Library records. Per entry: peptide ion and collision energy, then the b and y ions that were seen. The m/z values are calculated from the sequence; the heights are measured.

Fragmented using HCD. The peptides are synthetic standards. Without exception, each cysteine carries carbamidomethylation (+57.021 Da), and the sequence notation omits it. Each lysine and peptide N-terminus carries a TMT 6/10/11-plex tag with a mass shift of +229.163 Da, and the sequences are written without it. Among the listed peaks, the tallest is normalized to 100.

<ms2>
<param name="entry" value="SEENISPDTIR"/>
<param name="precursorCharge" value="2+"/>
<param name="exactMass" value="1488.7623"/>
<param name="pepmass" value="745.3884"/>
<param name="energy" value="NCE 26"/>
<mzs>175.119 288.203 317.202 389.251 446.245 504.278 575.287 601.330 688.362 689.330 801.446 802.414 889.446 915.489 1044.532 1101.526 1173.575 1202.574 1315.658</mzs>
<intensities>33 5 12 100 18 2 20 13 19 15 7 28 41 17 15 76 10 11 17</intensities>
<annotation>"y1" "y2" "b1" "y3" "b2" "y4" "b3" "y5" "y6" "b4" "y7" "b5" "b6" "y8" "y9" "b8" "y10" "b9" "b10"</annotation>
</ms2>

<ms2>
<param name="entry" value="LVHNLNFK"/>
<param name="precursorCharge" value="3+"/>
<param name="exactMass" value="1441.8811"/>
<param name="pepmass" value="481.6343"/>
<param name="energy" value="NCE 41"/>
<mzs>290.194 343.254 347.216 376.276 403.758 442.323 523.344 579.382 637.387 693.424 750.471 864.514</mzs>
<intensities>36 51 30 30 1 100 23 22 18 4 4 2</intensities>
<annotation>"b3^2+" "b1" "b4^2+" "y1" "b5^2+" "b2" "y2" "b3" "y3" "b4" "y4" "y5"</annotation>
</ms2>

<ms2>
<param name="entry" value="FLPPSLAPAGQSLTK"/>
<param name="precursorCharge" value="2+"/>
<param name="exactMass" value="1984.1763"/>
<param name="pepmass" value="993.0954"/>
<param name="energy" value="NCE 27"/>
<mzs>376.276 377.239 477.323 490.323 587.375 590.407 677.440 699.911 748.438 771.460 804.980 805.498 862.520 884.544 955.581 1030.609 1101.646 1301.763 1398.815 1495.868 1608.952 1609.915</mzs>
<intensities>5 23 4 100 5 2 3 1 67 2 7 4 2 5 11 15 6 1 3 19 1 1</intensities>
<annotation>"y1" "b1" "y2" "b2" "b3" "y3" "y4" "y12^2+" "y13^2+" "b5" "y14^2+" "y5" "y6" "b6" "b7" "y8" "y9" "y11" "y12" "y13" "y14" "b14"</annotation>
</ms2>

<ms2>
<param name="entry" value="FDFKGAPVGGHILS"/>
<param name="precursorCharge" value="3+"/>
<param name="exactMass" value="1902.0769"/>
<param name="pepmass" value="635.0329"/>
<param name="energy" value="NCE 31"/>
<mzs>110.071 219.134 492.266 527.310 562.829 660.889 689.400 717.911 786.440</mzs>
<intensities>100 8 12 4 33 12 8 96 46</intensities>
<annotation>"immonium H" "y2" "b2" "b5^2+" "b6^2+" "b8^2+" "b9^2+" "b10^2+" "b11^2+"</annotation>
</ms2>

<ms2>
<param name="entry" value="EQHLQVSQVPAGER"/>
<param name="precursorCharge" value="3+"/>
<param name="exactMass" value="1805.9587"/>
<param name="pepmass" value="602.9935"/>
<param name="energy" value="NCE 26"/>
<mzs>175.119 265.140 312.669 314.674 359.213 361.183 369.211 432.220 433.240 482.774 487.271 526.290 529.273 535.783 590.320 592.325 624.330 628.341 639.854 660.855 724.884 737.414 756.400 816.931 843.432 865.473 942.500 964.541 1070.559 1183.643 1278.700</mzs>
<intensities>5 7 30 1 5 1 26 2 100 52 5 19 77 4 37 4 33 20 40 1 3 17 16 2 55 4 35 3 18 2 2</intensities>
<annotation>"y1" "y5^2+" "b3^2+" "y6^2+" "b1" "y3" "b4^2+" "y4" "b5^2+" "b6^2+" "b2" "b7^2+" "y5" "y10^2+" "b8^2+" "y11^2+" "b3" "y6" "b9^2+" "y12^2+" "y13^2+" "b4" "y7" "b13^2+" "y8" "b5" "y9" "b6" "y10" "y11" "b9"</annotation>
</ms2>

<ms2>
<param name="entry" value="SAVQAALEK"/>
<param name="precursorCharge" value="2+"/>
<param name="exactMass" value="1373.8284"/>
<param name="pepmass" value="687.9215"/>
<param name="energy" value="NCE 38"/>
<mzs>317.202 376.276 388.239 487.308 505.318 615.366 618.402 686.403 689.440 757.441 760.477 870.525 888.535 987.604 999.567 1058.641</mzs>
<intensities>57 89 100 79 44 64 38 48 42 46 37 23 25 13 16 10</intensities>
<annotation>"b1" "y1" "b2" "b3" "y2" "b4" "y3" "b5" "y4" "b6" "y5" "b7" "y6" "y7" "b8" "y8"</annotation>
</ms2>

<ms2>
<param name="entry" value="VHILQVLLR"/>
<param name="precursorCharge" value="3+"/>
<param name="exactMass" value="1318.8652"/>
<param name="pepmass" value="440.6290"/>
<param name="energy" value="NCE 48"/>
<mzs>175.119 233.652 288.203 290.194 329.239 401.287 466.298 500.355 579.382 628.414 692.466 741.498</mzs>
<intensities>32 9 7 2 100 9 82 9 6 8 1 4</intensities>
<annotation>"y1" "b2^2+" "y2" "b3^2+" "b1" "y3" "b2" "y4" "b3" "y5" "b4" "y6"</annotation>
</ms2>

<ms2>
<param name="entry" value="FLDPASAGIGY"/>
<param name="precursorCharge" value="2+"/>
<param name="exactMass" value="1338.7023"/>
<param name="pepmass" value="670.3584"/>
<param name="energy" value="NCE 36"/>
<mzs>182.081 239.103 377.239 490.323 605.350 702.402 773.440 860.472 931.509 988.530 1101.614</mzs>
<intensities>7 10 7 8 100 7 23 15 12 59 1</intensities>
<annotation>"y1" "y2" "b1" "b2" "b3" "b4" "b5" "b6" "b7" "b8" "b9"</annotation>
</ms2>

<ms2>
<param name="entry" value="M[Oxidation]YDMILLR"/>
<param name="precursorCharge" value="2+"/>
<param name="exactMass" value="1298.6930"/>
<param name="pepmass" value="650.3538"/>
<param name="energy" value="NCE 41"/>
<mzs>175.119 288.203 377.206 401.287 514.371 540.269 645.412 655.296 760.439 786.336 899.420 923.502 1012.505</mzs>
<intensities>100 10 2 9 6 1 69 15 9 15 6 18 1</intensities>
<annotation>"y1" "y2" "b1" "y3" "y4" "b2" "y5" "b3" "y6" "b4" "b5" "y7" "b6"</annotation>
</ms2>

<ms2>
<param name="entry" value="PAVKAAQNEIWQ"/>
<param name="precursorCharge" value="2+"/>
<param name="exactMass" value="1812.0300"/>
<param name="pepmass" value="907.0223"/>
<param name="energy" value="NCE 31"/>
<mzs>147.076 333.156 398.260 497.328 498.834 562.863 619.885 684.406 740.948 833.988 854.586 925.624 996.661 1124.719 1238.762 1316.716 1367.805 1480.889</mzs>
<intensities>4 13 3 4 3 6 10 100 94 31 4 3 3 2 2 2 7 6</intensities>
<annotation>"y1" "y2" "b2" "b3" "b6^2+" "b7^2+" "b8^2+" "b9^2+" "b10^2+" "b11^2+" "b4" "b5" "b6" "b7" "b8" "y9" "b9" "b10"</annotation>
</ms2>

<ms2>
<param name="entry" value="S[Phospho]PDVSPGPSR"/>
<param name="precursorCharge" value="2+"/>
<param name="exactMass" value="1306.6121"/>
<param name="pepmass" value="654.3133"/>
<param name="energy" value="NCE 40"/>
<mzs>175.119 262.151 359.204 397.169 416.225 456.233 513.278 600.310 609.248 699.378 708.317 814.405 911.458 949.423 1133.508</mzs>
<intensities>56 2 8 72 8 2 51 34 28 100 4 7 55 3 6</intensities>
<annotation>"y1" "y2" "y3" "b1" "y4" "y9^2+" "y5" "y6" "b3" "y7" "b4" "y8" "y9" "b7" "b9"</annotation>
</ms2>

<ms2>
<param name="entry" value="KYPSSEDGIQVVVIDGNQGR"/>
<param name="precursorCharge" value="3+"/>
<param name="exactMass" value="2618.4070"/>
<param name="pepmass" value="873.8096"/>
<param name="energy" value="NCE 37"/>
<mzs>175.119 232.140 294.218 375.749 467.792 511.308 531.263 575.829 587.428 633.343 646.290 661.853 718.395 750.491 759.374 782.425 831.959 858.443 881.493 931.027 957.511 1056.580 1184.638 1265.678 1322.699 1354.744 1435.783</mzs>
<intensities>13 4 4 13 8 7 100 12 14 83 20 96 45 11 30 85 22 42 9 3 42 22 14 6 7 6 4</intensities>
<annotation>"y1" "y2" "b1^2+" "b2^2+" "b4^2+" "b5^2+" "y5" "b6^2+" "b1" "b7^2+" "y6" "b8^2+" "b9^2+" "b2" "y7" "b10^2+" "b11^2+" "y8" "b12^2+" "b13^2+" "y9" "y10" "y11" "b7" "b8" "y13" "b9"</annotation>
</ms2>